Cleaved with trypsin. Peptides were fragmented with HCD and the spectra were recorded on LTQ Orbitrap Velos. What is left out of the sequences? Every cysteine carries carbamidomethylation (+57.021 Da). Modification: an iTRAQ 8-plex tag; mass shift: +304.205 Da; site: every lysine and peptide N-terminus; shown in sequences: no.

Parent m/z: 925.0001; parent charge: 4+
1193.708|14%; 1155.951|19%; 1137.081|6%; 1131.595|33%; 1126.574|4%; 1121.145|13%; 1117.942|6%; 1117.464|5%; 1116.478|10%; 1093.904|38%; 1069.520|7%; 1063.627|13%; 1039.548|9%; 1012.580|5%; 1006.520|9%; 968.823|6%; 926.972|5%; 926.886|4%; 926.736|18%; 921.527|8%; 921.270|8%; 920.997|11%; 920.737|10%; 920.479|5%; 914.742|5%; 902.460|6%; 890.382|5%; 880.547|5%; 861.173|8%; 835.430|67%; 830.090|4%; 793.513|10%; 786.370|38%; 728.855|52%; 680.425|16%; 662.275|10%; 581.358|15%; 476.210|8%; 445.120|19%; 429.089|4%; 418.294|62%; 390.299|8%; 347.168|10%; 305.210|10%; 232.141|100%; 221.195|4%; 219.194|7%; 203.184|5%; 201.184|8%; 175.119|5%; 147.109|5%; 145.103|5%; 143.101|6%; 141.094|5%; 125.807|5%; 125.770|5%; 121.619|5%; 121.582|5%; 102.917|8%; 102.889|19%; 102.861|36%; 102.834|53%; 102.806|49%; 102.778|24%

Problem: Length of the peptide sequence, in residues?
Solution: Peptide length = 30 residues.

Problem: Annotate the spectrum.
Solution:
| m/z | ion |
|---|---|
| 175.119 | y1+ |
| 232.141 | y2+ |
| 305.210 | tag ion |
| 347.168 | y3+ |
| 390.299 | a1+ |
| 418.294 | b1+ |
| 476.210 | y4+ |
| 581.358 | b2+ |
| 662.275 | y6+ |
| 680.425 | b3+ |
| 728.855 | y13++ |
| 786.370 | y14++ |
| 793.513 | b4+ |
| 835.430 | y22+++ |
| 861.173 | b20+++ |
| 880.547 | b5+ |
| 890.382 | y8+ |
| 920.737 | precursor-NH3++++ |
| 920.997 | precursor-NH3++++ isotope |
| 968.823 | y26+++ |
| 1006.520 | y27+++ |
| 1012.580 | b24+++ |
| 1039.548 | y28+++ |
| 1063.627 | b16++ |
| 1069.520 | y19++ |
| 1093.904 | y29+++ |
| 1116.478 | y10+ |
| 1117.464 | y10+ isotope |
| 1121.145 | b17++ |
| 1155.951 | b28+++ |
| 1193.708 | b8+ |

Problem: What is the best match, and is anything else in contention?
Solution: IYVISLAEPRLPLQLDDAIRPEVEGEEDGR
ID confidence: secure, 99%
Runners-up: none close